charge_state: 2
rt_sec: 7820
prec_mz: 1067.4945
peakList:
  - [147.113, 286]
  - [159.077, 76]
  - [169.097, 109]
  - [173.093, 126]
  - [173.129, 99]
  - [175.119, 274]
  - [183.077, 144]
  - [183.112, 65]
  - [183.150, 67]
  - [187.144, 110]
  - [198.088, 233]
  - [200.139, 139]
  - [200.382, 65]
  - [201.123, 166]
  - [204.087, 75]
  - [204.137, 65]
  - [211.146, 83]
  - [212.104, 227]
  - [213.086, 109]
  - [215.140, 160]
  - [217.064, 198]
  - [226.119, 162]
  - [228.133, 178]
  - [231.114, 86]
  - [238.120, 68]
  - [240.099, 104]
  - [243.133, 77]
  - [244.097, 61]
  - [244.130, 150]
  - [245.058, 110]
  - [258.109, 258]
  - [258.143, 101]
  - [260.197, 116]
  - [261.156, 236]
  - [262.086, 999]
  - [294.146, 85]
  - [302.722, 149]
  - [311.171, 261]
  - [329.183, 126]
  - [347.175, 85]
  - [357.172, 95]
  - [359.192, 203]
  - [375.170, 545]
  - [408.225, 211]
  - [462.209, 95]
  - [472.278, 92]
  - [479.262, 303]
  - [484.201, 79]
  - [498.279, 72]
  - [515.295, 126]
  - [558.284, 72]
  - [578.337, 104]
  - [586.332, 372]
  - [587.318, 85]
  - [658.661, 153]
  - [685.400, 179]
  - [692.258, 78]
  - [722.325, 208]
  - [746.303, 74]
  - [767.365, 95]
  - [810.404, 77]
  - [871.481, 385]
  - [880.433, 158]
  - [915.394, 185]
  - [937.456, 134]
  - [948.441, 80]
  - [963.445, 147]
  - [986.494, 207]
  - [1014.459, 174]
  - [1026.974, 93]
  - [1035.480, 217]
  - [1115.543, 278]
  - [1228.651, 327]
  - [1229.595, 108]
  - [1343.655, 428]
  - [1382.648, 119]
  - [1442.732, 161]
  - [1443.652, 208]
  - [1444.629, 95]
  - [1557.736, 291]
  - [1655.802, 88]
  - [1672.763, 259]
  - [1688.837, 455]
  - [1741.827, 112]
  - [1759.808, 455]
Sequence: M(ox)NLSDDVDLEDWVARPDK (almost certain, 99%)
Molecular formula: C90H140N24O34S | Monoisotopic mass: 2132.9684 Da | Precursor error: +2.8 ppm | Share of listed intensity explained: 52% | Cleavages seen: 15 of 17 | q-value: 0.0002 | Protein match: Probable 26S proteasome regulatory subunit 6B (rpt-3, P46502) | Position in protein: 348-365 | Observed mass: 2132.974 Da | Order not shown by the fragments: M1-N2, P16-D17
Ion assignments: 147.113 -> y1; 173.129 -> int. LS-CO; 183.112 -> int. LS-H2O; 198.088 -> b2-CH4SO; 200.139 -> int. NL-CO; 201.123 -> int. LS; 213.086 -> int. PD; 215.140 -> int. LE-CO; 228.133 -> int. NL; 243.133 -> int. LE; 244.130 -> y2-H2O; 245.058 -> b2-NH3; 262.086 -> b2; 311.171 -> b3-CH4SO; 347.175 -> a3; 359.192 -> y3; 375.170 -> b3; 462.209 -> b4; 515.295 -> y4; 558.284 -> y9(2+); 586.332 -> y5; 685.400 -> y6; 692.258 -> b6; 871.481 -> y7; 986.494 -> y8; 1115.543 -> y9; 1228.651 -> y10; 1343.655 -> y11; 1442.732 -> y12; 1557.736 -> y13; 1672.763 -> y14; 1741.827 -> y15-H2O; 1759.808 -> y15

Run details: Organisms in this study: Caenorhabditis elegans and Homo sapiens. Proteins were cut into peptides with trypsin. Fragment spectra were generated by HCD and measured on Q Exactive HF.